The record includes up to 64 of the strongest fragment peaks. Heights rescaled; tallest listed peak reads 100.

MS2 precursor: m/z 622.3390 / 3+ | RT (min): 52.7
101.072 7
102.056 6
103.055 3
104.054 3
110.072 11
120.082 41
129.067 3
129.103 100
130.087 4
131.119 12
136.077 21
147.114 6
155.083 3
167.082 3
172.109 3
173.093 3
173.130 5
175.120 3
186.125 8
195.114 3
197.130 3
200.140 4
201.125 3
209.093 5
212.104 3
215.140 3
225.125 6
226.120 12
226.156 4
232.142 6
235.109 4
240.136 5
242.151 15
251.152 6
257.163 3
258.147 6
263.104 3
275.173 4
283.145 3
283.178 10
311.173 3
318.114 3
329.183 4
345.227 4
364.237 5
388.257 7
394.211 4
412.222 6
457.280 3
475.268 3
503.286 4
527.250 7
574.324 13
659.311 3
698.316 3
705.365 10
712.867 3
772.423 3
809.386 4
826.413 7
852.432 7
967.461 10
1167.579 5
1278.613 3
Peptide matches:
1. IQSLKQSIDFMADLQK | near certain, 99%
Mods: none; Chemical formula: C82H137N21O26S; Calculated mass: 1863.9764 Da; Bond coverage: 11 of 15; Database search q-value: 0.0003; Organism: Homo sapiens; Measured neutral mass: 1863.995 Da; Order not shown by the fragments: I1-Q2, L4-Q6, S7-I8
Assigned peaks:
- Q immonium, 101.072
- M immonium, 104.054
- F immonium, 120.082
- y1-18, 129.103
- y1-17, 130.087
- y1, 147.114
- b2-17, 225.125
- b2, 242.151
- y2-18, 257.163
- y2-17, 258.147
- y2, 275.173
- b3-18, 311.173
- MAD internal, 318.114
- b3, 329.183
- y3, 388.257
- QSLK internal, 457.280
- y4, 503.286
- y5, 574.324
- y6, 705.365
- y7, 852.432
- y8, 967.461
- y10, 1167.579
- y11-17, 1278.613

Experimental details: The sample material stems from Homo sapiens. Conditions of this sample: treatment: BRG1 immunoprecipitation; extract: chromatin-bound proteins (RIME); method: Q Exactive HF, data-dependent MS2, label-free. Digest: trypsin. Ions fragmented via HCD.